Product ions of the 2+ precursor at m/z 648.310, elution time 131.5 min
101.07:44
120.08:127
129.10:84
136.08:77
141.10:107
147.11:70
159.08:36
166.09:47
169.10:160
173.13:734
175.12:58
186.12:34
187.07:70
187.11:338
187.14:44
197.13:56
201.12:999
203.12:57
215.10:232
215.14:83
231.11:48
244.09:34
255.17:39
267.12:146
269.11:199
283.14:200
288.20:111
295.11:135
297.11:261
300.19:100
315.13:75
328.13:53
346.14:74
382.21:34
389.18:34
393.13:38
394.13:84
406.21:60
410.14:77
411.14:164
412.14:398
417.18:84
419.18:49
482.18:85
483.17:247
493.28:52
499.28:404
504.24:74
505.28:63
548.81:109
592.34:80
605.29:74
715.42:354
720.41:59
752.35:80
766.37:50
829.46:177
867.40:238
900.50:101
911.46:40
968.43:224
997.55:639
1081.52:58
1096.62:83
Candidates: {"DVITDFTGGQDK": 0.90}
Elemental formula: C55H86N14O22
Monoisotopic mass: 1294.6041 Da
Share of listed intensity explained: 16%
Cleavages seen: 6 of 11
Neutral mass: 1294.605 Da
Residues whose order the peaks leave open: D1-V2, T4-D5, G8-D11
What each peak is: 101.07 is imm. Q, 120.08 is imm. F, 129.10 is y1-H2O, 147.11 is y1, 187.11 is a2, 215.10 is b2, 300.19 is a3, 504.24 is y5, 605.29 is y6, 752.35 is y7, 968.43 is y9, 1081.52 is y10
Probable co-eluting peptide: TVVPANPLVQMK, 2+, precursor 648.87. Ions: 201.12 is b2, 406.21 is y3, 505.28 is y4, 715.42 is y6, 829.46 is y7, 900.50 is y8, 997.55 is y9, 1096.62 is y10

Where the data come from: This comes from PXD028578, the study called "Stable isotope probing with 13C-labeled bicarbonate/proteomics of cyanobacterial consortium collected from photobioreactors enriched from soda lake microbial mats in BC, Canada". Sample origin: Phormidium sp. OSCR. Experimental condition: material: cell pellet; treatment: 13C-bicarbonate (2% 13C); setting: stirred photobioreactor, 16:8 h light:dark. Protease used: trypsin. Acquired on Q Exactive with HCD.